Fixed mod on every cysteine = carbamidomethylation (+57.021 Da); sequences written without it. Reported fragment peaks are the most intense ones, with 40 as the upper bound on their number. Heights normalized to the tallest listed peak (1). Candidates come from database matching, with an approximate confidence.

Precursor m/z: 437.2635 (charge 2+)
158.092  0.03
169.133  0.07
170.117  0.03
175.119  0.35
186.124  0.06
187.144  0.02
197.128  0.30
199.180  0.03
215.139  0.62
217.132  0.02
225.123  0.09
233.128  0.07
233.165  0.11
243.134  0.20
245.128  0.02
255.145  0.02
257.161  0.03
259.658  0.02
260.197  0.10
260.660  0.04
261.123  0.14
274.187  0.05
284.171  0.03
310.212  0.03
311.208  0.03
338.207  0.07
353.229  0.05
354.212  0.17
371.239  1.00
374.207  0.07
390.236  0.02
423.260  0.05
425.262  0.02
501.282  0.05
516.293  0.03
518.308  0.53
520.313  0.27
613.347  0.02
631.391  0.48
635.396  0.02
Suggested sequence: ELLFPVR
Certainty: very high
Modified residues: none
Calculated monoisotopic mass: 872.5120 Da
Error: +0.5 ppm
Matched intensity: 78%
Cleavages seen: 5 of 6
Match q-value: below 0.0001
Organism: Ruegeria pomeroyi
Peak annotations:
371.24	y3
215.14	a2
518.31	y4
631.39	y5
175.12	y1
197.13	internal PV
243.13	b2
354.21	y3-NH3
225.12	b2-H2O
169.13	internal PV-CO
338.21	b3-H2O
501.28	y4-NH3
353.23	y3-H2O
274.19	y2
257.16	y2-NH3
158.09	y1-NH3
259.66	y4^2
245.13	internal FP
217.13	internal FP-CO

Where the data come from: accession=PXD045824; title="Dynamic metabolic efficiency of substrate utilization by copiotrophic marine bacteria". The study covers Alteromonas macleodii and Ruegeria pomeroyi DSS-3. The sample: strain: DSS-3; material: cells; medium: glucose + acetate. Proteolytic enzyme: trypsin. Which instrument? Orbitrap Fusion.